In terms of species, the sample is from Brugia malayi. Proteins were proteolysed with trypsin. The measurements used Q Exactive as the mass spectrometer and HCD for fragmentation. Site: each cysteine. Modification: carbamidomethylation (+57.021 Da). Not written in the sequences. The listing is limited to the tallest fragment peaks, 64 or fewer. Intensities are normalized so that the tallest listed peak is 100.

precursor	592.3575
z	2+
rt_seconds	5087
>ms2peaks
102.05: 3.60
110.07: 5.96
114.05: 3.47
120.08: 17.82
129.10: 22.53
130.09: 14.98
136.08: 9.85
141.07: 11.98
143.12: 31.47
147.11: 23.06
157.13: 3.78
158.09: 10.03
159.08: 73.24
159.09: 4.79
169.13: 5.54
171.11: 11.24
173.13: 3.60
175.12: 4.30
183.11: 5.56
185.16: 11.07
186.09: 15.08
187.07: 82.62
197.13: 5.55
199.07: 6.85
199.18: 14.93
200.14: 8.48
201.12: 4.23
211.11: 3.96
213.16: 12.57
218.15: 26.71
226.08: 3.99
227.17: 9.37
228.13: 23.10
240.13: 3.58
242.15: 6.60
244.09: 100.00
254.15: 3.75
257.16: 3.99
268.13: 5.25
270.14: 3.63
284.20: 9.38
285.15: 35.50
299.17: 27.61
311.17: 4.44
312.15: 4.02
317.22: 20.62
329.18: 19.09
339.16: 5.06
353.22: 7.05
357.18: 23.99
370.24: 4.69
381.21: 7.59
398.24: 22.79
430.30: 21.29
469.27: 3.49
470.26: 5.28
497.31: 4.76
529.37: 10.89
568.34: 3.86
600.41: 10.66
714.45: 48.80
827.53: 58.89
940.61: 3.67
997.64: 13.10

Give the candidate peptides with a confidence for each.
DAGLLNAVIVAK (99%)

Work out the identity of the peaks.
mz,ion
129.10,y1-18
130.09,y1-17
143.12,int(GL-28)
147.11,y1
158.09,int(NA-28)
159.08,a2
171.11,int(GL)
185.16,int(VI-28)
186.09,int(NA)
187.07,b2
199.18,int(LL-28)
200.14,y2-18
201.12,y2-17
213.16,int(VI)
218.15,y2
226.08,b3-18
227.17,int(LL)
228.13,int(LN)
242.15,int(AGL)
244.09,b3
284.20,int(GLL)
285.15,int(NAV)
299.17,int(LNA)
317.22,y3
329.18,a4
339.16,b4-18
357.18,b4
398.24,int(GLLN)
430.30,y4
470.26,b5
529.37,y5
600.41,y6
714.45,y7
827.53,y8
940.61,y9
997.64,y10

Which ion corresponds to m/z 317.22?
m/z 317.22 corresponds to y3, i.e. the last 3 residues (VAK), charge 1+.

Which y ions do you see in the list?
y1, y2, y3, y4, y5, y6, y7, y8, y9 and y10.